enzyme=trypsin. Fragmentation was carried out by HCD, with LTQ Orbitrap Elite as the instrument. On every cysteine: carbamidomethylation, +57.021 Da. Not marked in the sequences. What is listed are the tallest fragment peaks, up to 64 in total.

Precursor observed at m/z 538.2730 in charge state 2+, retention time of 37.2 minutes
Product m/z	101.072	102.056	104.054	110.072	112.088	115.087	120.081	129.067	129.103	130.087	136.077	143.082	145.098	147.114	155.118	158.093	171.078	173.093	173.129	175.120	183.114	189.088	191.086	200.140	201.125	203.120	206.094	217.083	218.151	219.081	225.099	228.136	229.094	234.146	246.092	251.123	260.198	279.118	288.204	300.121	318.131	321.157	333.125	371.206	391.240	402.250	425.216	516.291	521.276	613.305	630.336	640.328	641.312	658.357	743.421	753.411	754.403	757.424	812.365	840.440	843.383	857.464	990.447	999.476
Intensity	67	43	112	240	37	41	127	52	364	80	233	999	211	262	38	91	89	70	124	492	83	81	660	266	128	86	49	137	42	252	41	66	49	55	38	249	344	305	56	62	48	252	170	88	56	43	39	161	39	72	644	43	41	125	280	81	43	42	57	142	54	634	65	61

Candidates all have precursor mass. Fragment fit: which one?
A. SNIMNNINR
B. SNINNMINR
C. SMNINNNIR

C, that is, SMNINNNIR.

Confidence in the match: almost certain
What each peak is: 191.086 -> a2, 630.336 -> y5, 857.464 -> y7, 175.120 -> y1, 743.421 -> y6, 219.081 -> b2, 333.125 -> b3, 516.291 -> y4, 840.440 -> y7-NH3, 104.054 -> imm. M, 158.093 -> y1-NH3, 613.305 -> y5-NH3, 288.204 -> y2, 402.250 -> y3, 112.088 -> imm. R-NH3